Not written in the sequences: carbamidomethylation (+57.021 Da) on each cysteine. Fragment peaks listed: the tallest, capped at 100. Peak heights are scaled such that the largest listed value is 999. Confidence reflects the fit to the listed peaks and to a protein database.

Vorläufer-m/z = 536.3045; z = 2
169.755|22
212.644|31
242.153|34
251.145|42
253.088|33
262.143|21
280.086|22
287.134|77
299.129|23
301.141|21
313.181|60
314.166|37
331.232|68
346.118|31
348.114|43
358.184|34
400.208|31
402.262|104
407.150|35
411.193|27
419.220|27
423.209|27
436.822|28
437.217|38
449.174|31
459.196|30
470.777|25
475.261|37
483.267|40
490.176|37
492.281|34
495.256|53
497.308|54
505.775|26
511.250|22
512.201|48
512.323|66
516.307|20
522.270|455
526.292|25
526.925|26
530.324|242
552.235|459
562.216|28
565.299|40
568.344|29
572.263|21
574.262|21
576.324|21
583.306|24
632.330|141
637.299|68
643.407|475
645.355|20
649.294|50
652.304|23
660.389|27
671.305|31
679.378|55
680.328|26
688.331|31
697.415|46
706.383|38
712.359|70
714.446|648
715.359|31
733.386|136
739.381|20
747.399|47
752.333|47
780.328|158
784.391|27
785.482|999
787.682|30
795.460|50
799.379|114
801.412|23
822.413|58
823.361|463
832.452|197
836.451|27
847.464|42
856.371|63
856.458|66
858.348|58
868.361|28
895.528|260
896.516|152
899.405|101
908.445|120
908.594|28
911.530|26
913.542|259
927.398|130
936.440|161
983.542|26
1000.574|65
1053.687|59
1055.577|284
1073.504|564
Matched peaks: 331.23 = y_3 +LAK, 530.32 = y_5 +QA, 643.41 = y_6 +L, 714.45 = y_7 +A, 785.48 = y_8 +A, 913.54 = y_9 +Q, 1000.57 = y_10 +S, 287.13 = b_3 +ASQ, 697.42 = y_7-NH3, 896.52 = y_9-NH3, 983.54 = y_10-NH3, 492.28 = y_10-NH3++, 411.19 = b_5-H2O, 836.45 = b_9-H2O
Shortlist:
- ASQAALQALAK, confident, 99%
Protein match: T-complex protein 1 subunit beta (PDIGIT_LOCUS14949, A0A9W4XRN8)
Precursor neutral mass: 1070.594 Da
Order taken from the database: Q7-A8, L9-K11

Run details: The sample was obtained from Periconia digitata. Experimental condition: strain: Y3 (CNCM I-4278); material: mycelium. Digest: trypsin. The instrument was timsTOF Pro.